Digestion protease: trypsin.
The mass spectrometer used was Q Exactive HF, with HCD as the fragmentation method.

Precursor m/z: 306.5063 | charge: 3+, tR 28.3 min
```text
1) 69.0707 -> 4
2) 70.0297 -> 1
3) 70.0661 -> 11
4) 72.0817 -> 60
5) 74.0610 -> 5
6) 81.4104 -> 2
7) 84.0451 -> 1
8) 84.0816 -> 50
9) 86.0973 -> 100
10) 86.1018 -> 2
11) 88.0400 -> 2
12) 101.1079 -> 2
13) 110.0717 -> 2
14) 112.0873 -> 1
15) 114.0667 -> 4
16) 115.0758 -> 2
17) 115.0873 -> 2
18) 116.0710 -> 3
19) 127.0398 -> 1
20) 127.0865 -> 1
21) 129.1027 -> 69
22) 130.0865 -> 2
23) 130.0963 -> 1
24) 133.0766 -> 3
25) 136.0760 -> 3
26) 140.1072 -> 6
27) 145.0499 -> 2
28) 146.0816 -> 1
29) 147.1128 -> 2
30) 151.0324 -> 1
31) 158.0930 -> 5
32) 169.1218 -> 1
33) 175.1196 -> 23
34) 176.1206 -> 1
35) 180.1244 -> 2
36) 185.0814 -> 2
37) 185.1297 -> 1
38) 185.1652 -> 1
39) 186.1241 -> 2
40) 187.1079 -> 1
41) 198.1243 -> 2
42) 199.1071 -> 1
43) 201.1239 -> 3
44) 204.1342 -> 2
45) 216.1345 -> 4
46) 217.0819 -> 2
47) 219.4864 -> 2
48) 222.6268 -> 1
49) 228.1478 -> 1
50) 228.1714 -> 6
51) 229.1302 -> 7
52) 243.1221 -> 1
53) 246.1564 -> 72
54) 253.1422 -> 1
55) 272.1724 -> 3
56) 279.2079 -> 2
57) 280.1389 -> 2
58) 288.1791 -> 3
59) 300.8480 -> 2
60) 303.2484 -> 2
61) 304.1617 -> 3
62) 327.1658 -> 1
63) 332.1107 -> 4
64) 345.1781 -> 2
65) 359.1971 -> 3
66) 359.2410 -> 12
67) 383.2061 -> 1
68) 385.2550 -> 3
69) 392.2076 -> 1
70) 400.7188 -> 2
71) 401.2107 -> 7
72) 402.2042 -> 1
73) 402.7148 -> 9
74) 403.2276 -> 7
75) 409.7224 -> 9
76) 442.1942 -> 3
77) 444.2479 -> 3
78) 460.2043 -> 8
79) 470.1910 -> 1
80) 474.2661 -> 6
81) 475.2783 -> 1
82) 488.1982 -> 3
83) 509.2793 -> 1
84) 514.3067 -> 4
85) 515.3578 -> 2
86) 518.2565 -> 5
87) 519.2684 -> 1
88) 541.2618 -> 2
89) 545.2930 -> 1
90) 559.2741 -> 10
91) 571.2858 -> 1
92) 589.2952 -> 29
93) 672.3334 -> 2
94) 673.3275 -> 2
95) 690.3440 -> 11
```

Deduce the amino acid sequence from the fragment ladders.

The precursor m/z of 306.5063 at charge 3+ translates to a neutral mass of 916.497 Da.

y series, C-terminal end first, starting from the mass of water plus a proton (19.018):
y1 175.1196: +156.1018 = R
y2 246.1564: +71.0368 = A
y3 359.2410: +113.0846 = L/I
y4 474.2661: +115.0251 = D
y5 589.2952: +115.0291 = D
y6 690.3440: +101.0488 = T
What remains between the final y ion and the whole peptide (MH+)? 227.16 = maybe K + V; order not shown

Stepping through the b ions from the N-terminus, beginning from a proton (1.007):
b2 228.1714: +227.1641 = maybe K + V; order not shown
b4 444.2479: +216.0765 = maybe C + L/I, or D + T, or E + S; order not shown
b5 559.2741: +115.0262 = D
Final b -> MH+ less water: 340.22 = an unresolved gap

Partial sequence: <227.1641>TDDLAR. Each L may be isoleucine.

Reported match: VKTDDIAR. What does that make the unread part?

227.1641 = VK (calculated 227.163)
The whole peptide comes to 916.498 Da, against 916.497 measured.

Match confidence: 99%
Interpreted peaks:
  72.0817 imm. V
  74.0610 imm. T
  84.0816 imm. K-NH3
  86.0973 imm. L/I
  88.0400 imm. D
  101.1079 imm. K
  112.0873 imm. R-NH3
  158.0930 y1-NH3
  175.1196 y1
  176.1206 y1 iso1
  180.1244 y3(2+)
  185.1297 int IA
  217.0819 int TD
  222.6268 b4(2+)
  228.1478 y2-H2O
  228.1714 b2
  229.1302 y2-NH3
  246.1564 y2
  280.1389 b5(2+)
  327.1658 int KTD-H2O
  332.1107 int TDD
  345.1781 int KTD
  359.2410 y3
  400.7188 y7-H2O(2+)
  401.2107 y7-NH3(2+)
  409.7224 y7(2+)
  444.2479 b4
  460.2043 int KTDD
  474.2661 y4
  541.2618 b5-H2O
  559.2741 b5
  571.2858 y5-H2O
  589.2952 y5
  672.3334 y6-H2O
  690.3440 y6